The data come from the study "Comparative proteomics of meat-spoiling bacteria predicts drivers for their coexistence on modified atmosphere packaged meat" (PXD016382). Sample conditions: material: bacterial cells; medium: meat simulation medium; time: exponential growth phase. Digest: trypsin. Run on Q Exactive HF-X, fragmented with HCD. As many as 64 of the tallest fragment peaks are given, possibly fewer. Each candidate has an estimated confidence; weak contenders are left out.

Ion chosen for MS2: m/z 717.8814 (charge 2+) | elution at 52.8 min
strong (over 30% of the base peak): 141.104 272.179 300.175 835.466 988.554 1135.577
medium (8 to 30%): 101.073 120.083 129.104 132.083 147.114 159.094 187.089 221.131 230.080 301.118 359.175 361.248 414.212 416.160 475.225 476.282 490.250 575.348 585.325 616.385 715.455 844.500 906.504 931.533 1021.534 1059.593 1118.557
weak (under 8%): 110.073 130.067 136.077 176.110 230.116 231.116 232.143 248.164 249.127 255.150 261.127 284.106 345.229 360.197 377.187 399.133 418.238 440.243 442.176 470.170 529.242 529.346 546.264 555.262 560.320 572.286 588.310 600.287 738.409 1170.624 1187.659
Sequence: LWNDAPYVDLTK
Match probability: 90%
Molecular formula: C67H99N15O20
Monoisotopic mass: 1433.7191 Da
Precursor mass error: +20.3 ppm
Bonds covered: 10 of 11
Protein match: Ribosomal silencing factor RsfS (rsfS, A0A9Q3SZ21)
Precursor neutral mass: 1433.748 Da
Order not fixed by the main ion series: L1-W2
Peak annotations: 147.114 y(1); 248.164 y(2); 361.248 y(3); 476.282 y(4); 575.348 y(5); 738.409 y(6); 835.466 y(7); 418.238 y(7)^2+; 906.504 y(8); 1021.534 y(9); 1135.577 y(10); 300.175 b(2); 529.242 b(4); 600.287 b(5); 129.104 y(1)-H2O; 1118.557 y(10)-NH3; 272.179 a(2); 572.286 a(5); 230.080 internal ND; 261.127 internal PY; 301.118 internal NDA; 360.197 internal PYV; 416.160 internal WND; 475.225 internal PYVD; 588.310 internal PYVDL; 136.077 imm. Y; 159.094 imm. W